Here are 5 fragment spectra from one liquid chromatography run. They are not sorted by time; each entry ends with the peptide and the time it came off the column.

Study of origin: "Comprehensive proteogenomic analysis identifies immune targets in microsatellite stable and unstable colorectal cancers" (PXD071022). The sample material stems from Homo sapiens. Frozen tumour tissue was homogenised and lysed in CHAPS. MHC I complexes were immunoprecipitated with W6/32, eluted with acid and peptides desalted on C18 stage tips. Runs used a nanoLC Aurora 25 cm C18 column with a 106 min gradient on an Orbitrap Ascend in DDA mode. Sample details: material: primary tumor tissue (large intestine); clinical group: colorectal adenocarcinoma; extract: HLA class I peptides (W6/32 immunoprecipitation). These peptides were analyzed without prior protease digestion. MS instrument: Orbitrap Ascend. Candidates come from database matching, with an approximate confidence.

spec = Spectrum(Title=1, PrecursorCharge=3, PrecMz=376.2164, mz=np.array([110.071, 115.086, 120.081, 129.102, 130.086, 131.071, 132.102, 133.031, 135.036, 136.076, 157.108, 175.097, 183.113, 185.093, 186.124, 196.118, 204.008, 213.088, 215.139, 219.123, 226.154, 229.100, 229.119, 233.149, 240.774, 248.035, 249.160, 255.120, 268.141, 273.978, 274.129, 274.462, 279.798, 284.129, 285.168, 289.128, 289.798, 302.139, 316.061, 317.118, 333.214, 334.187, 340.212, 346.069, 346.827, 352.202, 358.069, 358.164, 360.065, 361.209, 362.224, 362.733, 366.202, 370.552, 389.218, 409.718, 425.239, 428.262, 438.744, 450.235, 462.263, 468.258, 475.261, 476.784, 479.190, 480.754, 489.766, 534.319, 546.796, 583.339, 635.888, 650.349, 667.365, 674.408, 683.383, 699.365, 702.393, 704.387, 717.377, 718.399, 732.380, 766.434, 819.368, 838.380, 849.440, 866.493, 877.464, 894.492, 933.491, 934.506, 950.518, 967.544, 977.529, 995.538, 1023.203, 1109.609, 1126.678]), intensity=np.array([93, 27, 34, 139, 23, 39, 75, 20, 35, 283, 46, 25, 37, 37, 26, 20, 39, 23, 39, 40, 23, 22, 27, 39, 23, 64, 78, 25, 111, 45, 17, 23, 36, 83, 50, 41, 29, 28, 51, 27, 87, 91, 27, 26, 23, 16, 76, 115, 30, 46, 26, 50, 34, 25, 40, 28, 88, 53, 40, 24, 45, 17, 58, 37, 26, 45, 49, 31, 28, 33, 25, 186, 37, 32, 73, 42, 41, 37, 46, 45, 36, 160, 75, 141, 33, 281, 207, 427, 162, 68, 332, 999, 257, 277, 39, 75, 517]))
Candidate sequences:
#1 QRPERVQTL - high
Peak assignments:
132.102  y1
215.139  y2-H2O
233.149  y2
268.141  b2-NH3
285.168  b2
334.187  b5++
361.209  y3
438.744  b7-H2O++
489.766  b8-NH3++
667.365  b5
766.434  b6
866.493  a7
877.464  b7-NH3
894.492  b7
967.544  a8
977.529  b8-H2O
995.538  b8
Eluted at 27.7 min

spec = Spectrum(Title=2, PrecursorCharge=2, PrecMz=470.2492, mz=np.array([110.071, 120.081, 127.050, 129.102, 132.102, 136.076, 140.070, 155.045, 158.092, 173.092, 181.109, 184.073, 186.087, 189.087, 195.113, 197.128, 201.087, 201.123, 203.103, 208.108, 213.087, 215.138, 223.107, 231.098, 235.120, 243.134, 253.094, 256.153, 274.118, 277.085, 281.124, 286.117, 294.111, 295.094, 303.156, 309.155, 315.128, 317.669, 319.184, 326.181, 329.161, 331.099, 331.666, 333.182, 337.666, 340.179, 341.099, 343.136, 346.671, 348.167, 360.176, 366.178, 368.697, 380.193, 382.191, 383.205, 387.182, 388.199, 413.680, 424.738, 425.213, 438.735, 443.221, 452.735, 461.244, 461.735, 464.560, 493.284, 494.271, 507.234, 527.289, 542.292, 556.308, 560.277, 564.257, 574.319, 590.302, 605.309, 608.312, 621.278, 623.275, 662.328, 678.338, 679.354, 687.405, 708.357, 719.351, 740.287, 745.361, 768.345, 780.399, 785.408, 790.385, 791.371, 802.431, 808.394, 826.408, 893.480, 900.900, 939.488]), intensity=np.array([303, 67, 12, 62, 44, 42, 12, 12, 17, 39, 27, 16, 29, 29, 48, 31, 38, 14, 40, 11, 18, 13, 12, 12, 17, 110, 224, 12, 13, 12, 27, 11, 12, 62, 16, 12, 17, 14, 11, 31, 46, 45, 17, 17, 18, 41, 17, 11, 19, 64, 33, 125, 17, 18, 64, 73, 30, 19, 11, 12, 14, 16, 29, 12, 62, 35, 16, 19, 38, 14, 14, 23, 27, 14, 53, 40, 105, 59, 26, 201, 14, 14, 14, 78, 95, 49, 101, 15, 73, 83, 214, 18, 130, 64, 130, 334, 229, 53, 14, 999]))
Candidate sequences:
#1 HDIKNAEL - high
Peak assignments:
110.071  Imm-H
132.102  y1
243.134  y2-H2O
253.094  b2
315.128  int. NAE
331.666  b6-NH3++
340.179  b6++
348.167  b3-H2O
366.178  b3
461.244  prec-H2O++
461.735  prec-NH3++
494.271  b4
556.308  y5-H2O
574.319  y5
590.302  b5-H2O
608.312  b5
662.328  b6-NH3
679.354  b6
687.405  y6
780.399  a7
785.408  y7-NH3
790.385  b7-H2O
791.371  b7-NH3
802.431  y7
808.394  b7
939.488  prec
Looks chimeric with: GNFGGSRNM [z=2] - y4 507.234, y5 564.257, y6 621.278, y7 768.345
Eluted at 29.2 min

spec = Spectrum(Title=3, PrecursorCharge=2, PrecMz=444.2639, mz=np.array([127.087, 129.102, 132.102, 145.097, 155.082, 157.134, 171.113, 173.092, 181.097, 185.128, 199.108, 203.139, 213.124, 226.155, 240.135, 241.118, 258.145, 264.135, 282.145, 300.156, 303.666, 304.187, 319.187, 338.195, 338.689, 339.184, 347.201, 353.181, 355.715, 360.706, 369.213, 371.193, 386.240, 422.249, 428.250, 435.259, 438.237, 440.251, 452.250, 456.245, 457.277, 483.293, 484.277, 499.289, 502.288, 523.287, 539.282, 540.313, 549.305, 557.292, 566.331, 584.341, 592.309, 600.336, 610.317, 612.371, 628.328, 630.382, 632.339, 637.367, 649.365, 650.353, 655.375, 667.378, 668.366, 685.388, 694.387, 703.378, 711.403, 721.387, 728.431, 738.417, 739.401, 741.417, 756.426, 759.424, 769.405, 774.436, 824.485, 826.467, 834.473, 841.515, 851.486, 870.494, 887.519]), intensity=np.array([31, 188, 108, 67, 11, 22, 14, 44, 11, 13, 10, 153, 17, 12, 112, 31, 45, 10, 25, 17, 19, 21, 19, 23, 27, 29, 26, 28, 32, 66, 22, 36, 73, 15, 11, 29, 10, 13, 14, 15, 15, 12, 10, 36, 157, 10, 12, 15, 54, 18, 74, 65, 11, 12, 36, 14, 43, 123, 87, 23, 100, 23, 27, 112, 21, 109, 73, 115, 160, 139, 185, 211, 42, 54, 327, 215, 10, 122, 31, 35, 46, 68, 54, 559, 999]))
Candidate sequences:
#1 KEKPTTAL - high
Peak assignments:
132.102  y1
185.128  y2-H2O
203.139  y2
240.135  b2-H2O
241.118  b2-NH3
258.145  b2
282.145  int. PTT-H2O
300.156  int. PTT
304.187  y3
369.213  b3-NH3
371.193  int. PTTA
386.240  b3
428.250  int. KPTT
435.259  prec-H2O++
456.245  int. EKPT
483.293  b4
484.277  y5-H2O
502.288  y5
566.331  b5-H2O
584.341  b5
612.371  y6-H2O
630.382  y6
667.378  b6-H2O
668.366  b6-NH3
685.388  b6
728.431  a7
738.417  b7-H2O
739.401  b7-NH3
741.417  y7-H2O
756.426  b7
759.424  y7
887.519  prec
Eluted at 17.8 min

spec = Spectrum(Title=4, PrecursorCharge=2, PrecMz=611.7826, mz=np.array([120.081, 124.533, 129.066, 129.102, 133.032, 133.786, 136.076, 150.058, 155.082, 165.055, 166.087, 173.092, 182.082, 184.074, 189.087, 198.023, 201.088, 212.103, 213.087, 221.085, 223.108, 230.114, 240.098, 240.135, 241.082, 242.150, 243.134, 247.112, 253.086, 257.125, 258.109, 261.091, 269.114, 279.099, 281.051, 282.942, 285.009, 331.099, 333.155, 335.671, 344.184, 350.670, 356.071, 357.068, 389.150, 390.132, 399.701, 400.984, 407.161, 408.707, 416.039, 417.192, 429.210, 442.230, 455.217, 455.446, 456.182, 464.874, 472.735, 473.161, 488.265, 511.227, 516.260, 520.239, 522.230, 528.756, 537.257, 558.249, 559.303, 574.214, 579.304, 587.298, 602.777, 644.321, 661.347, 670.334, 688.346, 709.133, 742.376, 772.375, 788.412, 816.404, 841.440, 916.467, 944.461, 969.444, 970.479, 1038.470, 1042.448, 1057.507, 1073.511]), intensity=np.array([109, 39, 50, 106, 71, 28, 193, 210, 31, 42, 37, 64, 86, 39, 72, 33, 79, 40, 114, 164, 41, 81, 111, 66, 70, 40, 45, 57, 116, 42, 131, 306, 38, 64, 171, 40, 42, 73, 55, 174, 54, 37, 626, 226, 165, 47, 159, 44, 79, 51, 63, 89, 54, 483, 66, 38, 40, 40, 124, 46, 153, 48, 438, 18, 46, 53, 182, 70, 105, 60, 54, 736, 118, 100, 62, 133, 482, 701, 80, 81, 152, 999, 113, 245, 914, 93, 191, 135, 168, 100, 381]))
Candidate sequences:
#1 REMVATQQEM - high
Peak assignments:
150.058  y1
155.082  int. AT-H2O
173.092  int. AT
212.103  int. TQ-H2O
230.114  int. TQ
240.098  int. QE-H2O
257.125  int. QQ
258.109  int. QE
261.091  y2-H2O
279.099  y2
335.671  b6-H2O++
389.150  y3-H2O
390.132  y3-NH3
399.701  b7-H2O++
407.161  y3
408.707  b7++
417.192  b3
429.210  int. ATQQ
472.735  b8++
488.265  a4
516.260  b4
537.257  b9++
559.303  a5
587.298  b5
602.777  prec-H2O++
670.334  b6-H2O
688.346  b6
788.412  a7
816.404  b7
916.467  a8
944.461  b8
1073.511  b9
Eluted at 37.6 min

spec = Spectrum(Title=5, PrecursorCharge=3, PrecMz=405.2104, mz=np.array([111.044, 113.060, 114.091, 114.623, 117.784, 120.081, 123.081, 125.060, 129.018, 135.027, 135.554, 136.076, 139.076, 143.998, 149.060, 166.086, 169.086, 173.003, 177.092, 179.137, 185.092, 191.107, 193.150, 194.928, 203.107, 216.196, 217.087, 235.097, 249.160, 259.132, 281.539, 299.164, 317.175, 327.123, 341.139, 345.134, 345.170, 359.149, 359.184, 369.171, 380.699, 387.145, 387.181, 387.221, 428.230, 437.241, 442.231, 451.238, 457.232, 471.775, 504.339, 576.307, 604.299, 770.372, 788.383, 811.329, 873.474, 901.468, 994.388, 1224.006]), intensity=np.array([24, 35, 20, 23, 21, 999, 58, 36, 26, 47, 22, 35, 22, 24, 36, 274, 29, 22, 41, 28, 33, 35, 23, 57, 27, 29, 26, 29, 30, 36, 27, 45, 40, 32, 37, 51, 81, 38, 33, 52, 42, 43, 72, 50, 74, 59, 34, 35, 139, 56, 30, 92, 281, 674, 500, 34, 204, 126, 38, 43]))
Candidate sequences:
#1 RYHFPSLFF - high
Peak assignments:
120.081  Imm-F
136.076  Imm-Y
166.086  y1
185.092  int. PS
442.231  b7-H2O++
451.238  b7++
457.232  b3
576.307  a4
604.299  b4
770.372  b6-H2O
788.383  b6
873.474  a7
901.468  b7
Eluted at 113.4 min